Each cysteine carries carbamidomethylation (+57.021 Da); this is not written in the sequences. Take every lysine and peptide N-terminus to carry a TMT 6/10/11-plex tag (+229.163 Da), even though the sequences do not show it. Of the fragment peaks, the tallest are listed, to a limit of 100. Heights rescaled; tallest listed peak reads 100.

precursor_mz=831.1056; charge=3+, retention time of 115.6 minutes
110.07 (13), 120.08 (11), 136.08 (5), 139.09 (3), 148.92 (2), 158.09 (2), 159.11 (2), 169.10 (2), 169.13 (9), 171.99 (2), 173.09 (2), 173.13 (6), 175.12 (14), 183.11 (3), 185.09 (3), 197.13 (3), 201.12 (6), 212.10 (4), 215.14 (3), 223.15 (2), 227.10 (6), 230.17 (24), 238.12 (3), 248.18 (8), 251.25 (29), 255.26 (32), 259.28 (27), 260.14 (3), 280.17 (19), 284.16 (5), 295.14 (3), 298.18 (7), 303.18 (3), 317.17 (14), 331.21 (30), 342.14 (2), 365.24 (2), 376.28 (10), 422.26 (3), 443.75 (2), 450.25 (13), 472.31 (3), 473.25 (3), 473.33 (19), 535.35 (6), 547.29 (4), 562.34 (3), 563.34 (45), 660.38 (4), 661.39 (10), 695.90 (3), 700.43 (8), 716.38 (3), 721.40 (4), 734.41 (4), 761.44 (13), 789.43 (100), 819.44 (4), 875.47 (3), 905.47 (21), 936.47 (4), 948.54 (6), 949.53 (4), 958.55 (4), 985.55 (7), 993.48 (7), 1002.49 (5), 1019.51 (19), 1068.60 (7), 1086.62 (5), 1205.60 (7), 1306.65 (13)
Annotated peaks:
y1 +R 175.12
y3 +GV 331.21
y5 +TN[+0.9840] 547.29
y6 +L 660.38
y9 +SGT 905.47
y10 +N 1019.51
y11 +W 1205.60
y12 +T 1306.65
b2 +GY 450.25
b3 +L 563.34
b5 +PE 789.43
b7 +PV 985.55
b8 +T 1086.62
y1-NH3 158.09
y10-NH3 1002.49
b8-H2O 1068.60
a2 422.26
a3 535.35
a5 761.44
int(PV-CO) 169.13
int(VT-CO) 173.13
int(VT-H2O) 183.11
int(PV) 197.13
int(VT) 201.12
int(TL) 215.14
int(PE) 227.10
int(PVT-H2O) 280.17
int(PVT) 298.18
imm Y 136.08
whole tag 230.17
Peptide call: GYLPEPVTVTWNSGTLTN[+0.9840]GVR (0.98)
Modifications: deamidation on N18; Molecular formula: C109[13C]4H176N27[15N]O35; Precursor error: -0.3 ppm; Share of listed intensity explained: 59%; Residues whose order the peaks leave open: G1-Y2, P4-E5, P6-V7, S13-T15, T17-N18, G19-V20

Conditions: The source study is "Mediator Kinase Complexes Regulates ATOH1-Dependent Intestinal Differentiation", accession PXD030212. The biological source of the sample is Mus musculus. The study asks how the Mediator kinases CDK8 and CDK19 control intestinal secretory cell differentiation. Mouse small intestinal organoids lacking both kinases were compared with wild-type organoids by phospho-proteomics, and Mediator and SWI/SNF interactors were identified by immunoprecipitation (MED1, MED12, ARID1A, IgG controls). The one deposited run is a TMT-multiplexed mix of conditions. Recorded for this sample: material: small intestinal organoids. The digesting enzyme was trypsin. Data were collected on Orbitrap Exploris 480.